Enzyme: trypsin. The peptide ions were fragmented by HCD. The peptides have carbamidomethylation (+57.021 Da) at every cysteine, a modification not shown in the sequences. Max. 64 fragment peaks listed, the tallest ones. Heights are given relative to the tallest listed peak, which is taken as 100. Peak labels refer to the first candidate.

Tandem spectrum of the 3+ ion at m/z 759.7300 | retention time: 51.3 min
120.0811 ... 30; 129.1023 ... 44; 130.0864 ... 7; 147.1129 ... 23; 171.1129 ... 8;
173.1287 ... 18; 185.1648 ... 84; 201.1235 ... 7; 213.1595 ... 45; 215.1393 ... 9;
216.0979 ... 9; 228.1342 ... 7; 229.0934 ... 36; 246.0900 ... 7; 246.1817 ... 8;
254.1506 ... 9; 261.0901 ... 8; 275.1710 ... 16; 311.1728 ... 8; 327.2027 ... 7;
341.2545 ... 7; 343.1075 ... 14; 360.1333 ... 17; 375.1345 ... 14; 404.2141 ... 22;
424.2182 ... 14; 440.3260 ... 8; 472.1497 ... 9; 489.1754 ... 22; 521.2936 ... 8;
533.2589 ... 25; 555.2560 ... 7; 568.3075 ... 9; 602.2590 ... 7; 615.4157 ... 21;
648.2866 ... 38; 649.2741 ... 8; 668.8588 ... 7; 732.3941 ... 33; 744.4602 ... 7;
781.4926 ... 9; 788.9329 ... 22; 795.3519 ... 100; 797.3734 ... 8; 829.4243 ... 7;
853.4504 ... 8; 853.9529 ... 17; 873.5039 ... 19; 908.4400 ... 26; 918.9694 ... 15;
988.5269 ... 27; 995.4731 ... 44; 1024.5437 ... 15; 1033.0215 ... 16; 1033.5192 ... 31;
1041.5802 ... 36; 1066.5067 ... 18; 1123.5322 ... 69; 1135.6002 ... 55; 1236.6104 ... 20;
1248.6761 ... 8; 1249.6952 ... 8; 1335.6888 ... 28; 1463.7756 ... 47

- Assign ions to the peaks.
  147.1129  y1
246.1817  y2
615.4157  y6
744.4602  y7
873.5039  y8
988.5269  y9
1135.6002  y10
568.3075  y10 2+
1248.6761  y11
1463.7756  y14
732.3941  y14 2+
788.9329  y15 2+
853.4504  y16 2+
918.9694  y17 2+
1033.0215  y19 2+
213.1595  b2
327.2027  b3
129.1023  y1-H2O
130.0864  y1-NH3
341.2545  y3-H2O
424.2182  b4-NH3
555.2560  b5-NH3
797.3734  b7-NH3
185.1648  a2
171.1129  int. IG
173.1287  int. SL-CO
201.1235  int. SL
216.0979  int. GAS
228.1342  int. LN
229.0934  int. NN
246.0900  int. NM
261.0901  int. ME
360.1333  int. NNM
375.1345  int. NME
489.1754  int. NNME
120.0811  immonium F
1033.5192  y19 2+ M+1

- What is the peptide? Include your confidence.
    VLNNMEIGASLFDEEGAKIVK (almost certain, 99%)